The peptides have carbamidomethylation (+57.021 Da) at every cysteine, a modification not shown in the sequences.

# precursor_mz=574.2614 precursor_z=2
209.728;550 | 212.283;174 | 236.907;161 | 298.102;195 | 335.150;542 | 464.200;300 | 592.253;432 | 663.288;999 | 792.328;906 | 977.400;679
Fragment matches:
- y2, 335.150
- y3, 464.200
- y4, 592.253
- y5, 663.288
- y6, 792.328
- y8, 977.400
Putative IDs: {"GLGQEAQECR": "99%"}
Theoretical neutral mass: 1146.5088 Da; Precursor error: -0.5 ppm; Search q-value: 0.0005; Neutral mass: 1146.508 Da; Residues whose order the peaks leave open: G1-L2, G3-Q4, C9-R10

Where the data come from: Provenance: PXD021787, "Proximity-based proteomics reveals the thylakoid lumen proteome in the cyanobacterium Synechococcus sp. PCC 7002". Species in the dataset: Synechococcus sp. and Picosynechococcus sp. PCC 7002. Recorded for this sample: strain: PCC 7002; material: cells; medium: A+ medium, 37 °C, continuous light; treatment: biotin-phenol 2.5 mM 30 min then H2O2 10 mM 1 min (APEX2 labelling); extract: streptavidin enrichment of biotinylated proteins, on-bead trypsin digest. Cleavage enzyme: trypsin. Acquisition instrument: Q Exactive HF-X. Note that fragments of known charge are reported as if singly charged.